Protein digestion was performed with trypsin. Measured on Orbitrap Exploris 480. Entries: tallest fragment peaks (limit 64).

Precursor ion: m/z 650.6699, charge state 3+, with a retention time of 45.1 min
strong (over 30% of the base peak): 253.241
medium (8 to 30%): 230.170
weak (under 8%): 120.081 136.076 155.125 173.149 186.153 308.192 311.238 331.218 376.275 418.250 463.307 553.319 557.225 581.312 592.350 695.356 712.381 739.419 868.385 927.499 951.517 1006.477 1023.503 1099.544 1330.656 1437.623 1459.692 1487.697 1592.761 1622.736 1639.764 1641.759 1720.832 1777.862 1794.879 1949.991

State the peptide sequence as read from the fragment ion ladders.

Neutral precursor mass: 1948.988 Da, from m/z 650.6699 at charge 3+.

y series, C-terminal end first, starting from the mass of water plus a proton (19.018):
y1 376.275: +357.257 = K(+229.16)
y2 463.307: +87.032 = S
y3 592.350: +129.043 = E
y4 739.419: +147.069 = F
y6 927.499: +188.080 = a gap (could be G + M, or S + T, in either order)
y8 1099.544: +172.045 = a gap (could be D + G, in either order)
From the last y ion to the intact peptide (MH+): 850.45 = a gap of unknown composition

b series read N-terminus first; origin at a proton (1.007):
b1 331.218: +330.211 = T with the terminal +229.16
b2 418.250: +87.032 = S
b3 581.312: +163.062 = Y
b4 695.356: +114.044 = N
b 1023.503: +328.147 = a gap of unknown composition
b 1487.697: +464.194 = a gap of unknown composition
From: last b ion; to: whole peptide (MH+ - H2O); difference: 444.29 = a gap (could be K(+229.16) + S, in either order)

Between the cleavages of b 695.356 and y 1099.544, by the precursor mass: 156.10 = R

These steps get as far as [TMT6plex]-TSYNR[172.045][188.080]FESK[TMT6plex], leaving the gaps open.

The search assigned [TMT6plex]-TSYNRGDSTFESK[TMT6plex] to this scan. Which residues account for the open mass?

The gap of 172.045 is GD, calculated 172.048.
The gap of 188.080 is ST, calculated 188.080.
Calculated mass 1948.990 Da; observed 1948.988 Da.

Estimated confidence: firm, 99%
Assigned peaks: 376.28 y1, 463.31 y2, 592.35 y3, 739.42 y4, 927.50 y6, 1099.54 y8, 331.22 b1, 418.25 b2, 581.31 b3, 695.36 b4, 1023.50 b7, 1487.70 b11, 1006.48 b7-NH3, 553.32 a3, 1459.69 a11, 1949.99 precursor, 120.08 immonium F, 136.08 immonium Y, 230.17 tag ion